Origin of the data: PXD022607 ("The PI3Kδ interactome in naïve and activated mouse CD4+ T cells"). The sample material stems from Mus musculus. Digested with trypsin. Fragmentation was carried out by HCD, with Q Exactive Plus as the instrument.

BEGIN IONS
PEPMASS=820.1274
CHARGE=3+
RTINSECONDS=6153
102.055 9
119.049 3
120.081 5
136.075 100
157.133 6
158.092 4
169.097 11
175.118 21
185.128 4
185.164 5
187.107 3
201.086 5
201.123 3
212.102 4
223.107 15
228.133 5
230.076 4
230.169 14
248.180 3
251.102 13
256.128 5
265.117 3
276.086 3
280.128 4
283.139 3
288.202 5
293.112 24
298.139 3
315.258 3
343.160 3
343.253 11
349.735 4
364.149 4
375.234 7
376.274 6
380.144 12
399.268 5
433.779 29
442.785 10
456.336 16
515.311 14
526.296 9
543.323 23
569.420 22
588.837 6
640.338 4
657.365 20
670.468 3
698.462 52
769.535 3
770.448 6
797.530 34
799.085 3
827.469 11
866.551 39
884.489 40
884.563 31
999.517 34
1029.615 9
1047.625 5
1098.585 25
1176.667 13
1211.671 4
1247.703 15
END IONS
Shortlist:
  [TMT6plex]-LLLEVSYEAIVDGGINPASLR: firm
Modified residues: a TMT 6/10/11-plex tag on the N-terminus
Molecular formula: C108[13C]4H185N26[15N]O34
Calculated mass: 2457.3682 Da
Mass error: -3.2 ppm
Intensity explained: 88%
Bonds covered: 19 of 20
Taxon: Mus musculus
Neutral mass: 2457.360 Da
Residues whose order the peaks leave open: P17-A18
Peak assignments:
  102.06 immonium E
  136.08 immonium Y
  157.13 AI-CO internal
  158.09 y1-NH3
  169.10 PA internal
  175.12 y1
  185.13 AI internal
  187.11 VS internal
  201.09 EA internal
  201.12 SL internal
  212.10 NP internal
  223.11 SY-CO internal
  228.13 IN internal
  230.08 DGG internal
  230.17 tag ion
  251.10 SY internal
  256.13 PAS internal
  265.12 YE-CO internal
  283.14 NPA internal
  288.20 y2
  293.11 YE internal
  315.26 a1
  343.16 DGGI internal
  343.25 b1
  364.15 YEA internal
  375.23 y3
  380.14 SYE internal
  456.34 b2
  526.30 y5-NH3
  543.32 y5
  569.42 b3
  640.34 y6-NH3
  657.37 y6
  670.47 a4
  698.46 b4
  769.54 a5
  770.45 y7
  797.53 b5
  827.47 y8
  866.55 b6-H2O
  884.49 y9
  884.56 b6
  999.52 y10
  1029.62 b7-H2O
  1047.63 b7
  1098.59 y11
  1176.67 b8
  1211.67 y12
  1247.70 b9